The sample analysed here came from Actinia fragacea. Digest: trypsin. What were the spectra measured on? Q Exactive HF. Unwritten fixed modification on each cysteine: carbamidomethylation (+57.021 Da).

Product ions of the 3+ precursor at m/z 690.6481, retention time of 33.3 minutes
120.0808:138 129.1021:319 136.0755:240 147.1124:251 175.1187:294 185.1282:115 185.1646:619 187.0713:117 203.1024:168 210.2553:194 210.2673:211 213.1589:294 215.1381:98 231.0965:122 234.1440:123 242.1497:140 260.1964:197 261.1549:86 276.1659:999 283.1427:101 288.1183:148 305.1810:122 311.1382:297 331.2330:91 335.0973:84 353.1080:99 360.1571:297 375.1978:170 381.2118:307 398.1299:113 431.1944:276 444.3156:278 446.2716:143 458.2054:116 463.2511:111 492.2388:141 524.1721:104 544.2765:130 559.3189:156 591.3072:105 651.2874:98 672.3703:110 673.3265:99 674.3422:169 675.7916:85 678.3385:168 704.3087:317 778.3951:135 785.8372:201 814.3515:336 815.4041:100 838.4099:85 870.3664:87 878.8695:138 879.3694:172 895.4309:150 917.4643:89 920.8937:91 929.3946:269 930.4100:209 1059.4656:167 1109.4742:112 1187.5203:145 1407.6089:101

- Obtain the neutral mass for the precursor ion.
  Mass (neutral) 2068.922 Da, computed as (m/z − 1.00728) × 3.

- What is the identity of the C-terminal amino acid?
  Arginine, symbol R.

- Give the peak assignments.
  175.1187 y1; 276.1659 y2; 492.2388 y4; 591.3072 y5; 678.3385 y6; 815.4041 y7; 1059.4656 y9; 1187.5203 y10; 675.7916 y11^2; 1407.6089 y12; 704.3087 y12^2; 785.8372 y13^2; 814.3515 y14^2; 878.8695 y15^2; 929.3946 y16^2; 213.1589 b2; 870.3664 y15-17^2; 185.1646 a2; 187.0713 internal EG; 203.1024 internal TE-28; 215.1381 internal LT; 231.0965 internal TE; 288.1183 internal TEG; 136.0755 imm. Y; 879.3694 y15^2 M+1

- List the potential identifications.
  VLTEGYGYQEDHSVTDTR
Confidence: 90%